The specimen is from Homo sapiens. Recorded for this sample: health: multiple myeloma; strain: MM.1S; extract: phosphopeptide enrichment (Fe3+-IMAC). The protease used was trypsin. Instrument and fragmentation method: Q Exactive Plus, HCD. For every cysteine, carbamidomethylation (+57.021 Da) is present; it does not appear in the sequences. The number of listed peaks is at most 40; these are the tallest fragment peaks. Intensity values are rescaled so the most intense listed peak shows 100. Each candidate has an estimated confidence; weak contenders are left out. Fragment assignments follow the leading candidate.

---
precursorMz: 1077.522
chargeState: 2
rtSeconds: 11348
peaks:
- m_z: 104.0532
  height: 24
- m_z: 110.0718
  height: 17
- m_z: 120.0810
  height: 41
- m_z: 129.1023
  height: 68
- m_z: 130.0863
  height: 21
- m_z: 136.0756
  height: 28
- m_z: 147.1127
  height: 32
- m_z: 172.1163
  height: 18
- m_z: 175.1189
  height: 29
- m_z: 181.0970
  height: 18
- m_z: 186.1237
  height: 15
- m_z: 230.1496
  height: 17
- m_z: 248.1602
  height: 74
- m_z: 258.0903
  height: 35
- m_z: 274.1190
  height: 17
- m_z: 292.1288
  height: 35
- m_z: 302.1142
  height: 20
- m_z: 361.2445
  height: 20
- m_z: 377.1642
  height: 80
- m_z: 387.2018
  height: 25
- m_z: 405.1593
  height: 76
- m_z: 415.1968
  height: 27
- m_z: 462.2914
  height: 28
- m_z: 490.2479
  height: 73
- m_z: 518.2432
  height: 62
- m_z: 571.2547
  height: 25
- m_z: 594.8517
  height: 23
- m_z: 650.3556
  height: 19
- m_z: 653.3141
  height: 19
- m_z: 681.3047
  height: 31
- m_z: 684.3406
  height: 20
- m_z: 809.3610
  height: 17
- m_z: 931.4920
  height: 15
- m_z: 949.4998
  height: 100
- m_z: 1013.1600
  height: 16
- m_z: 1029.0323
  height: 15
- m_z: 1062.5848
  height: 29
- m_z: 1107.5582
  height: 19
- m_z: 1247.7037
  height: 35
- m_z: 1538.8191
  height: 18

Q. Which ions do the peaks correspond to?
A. y1 +K = 147.1127, y2 +T = 248.1602, y3 +I = 361.2445, y4 +T = 462.2914, y6 +GM = 650.3556, y9 +PTT = 949.4998, y10 +L = 1062.5848, y12 +GK = 1247.7037, y14 +YQ = 1538.8191, y1-H2O = 129.1023, y1-NH3 = 130.0863, y2-H2O = 230.1496, y9-H2O = 931.4920, b3-H3PO4 = 258.0903, b4-H3PO4 = 405.1593, b5-H3PO4 = 518.2432, b6-H3PO4 = 681.3047, b7-H3PO4 = 809.3610, b10-H3PO4 = 1107.5582, internal-GK = 186.1237, internal-YQ = 292.1288, M immonium = 104.0532, F immonium = 120.0810, Y immonium = 136.0756

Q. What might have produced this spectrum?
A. MS(ph)GFIYQGKLPTTGMTITK (99%)

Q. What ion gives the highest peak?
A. The peak at m/z 949.4998 is assigned to y9, which represents the last 9 residues (PTTGMTITK), charge 1+.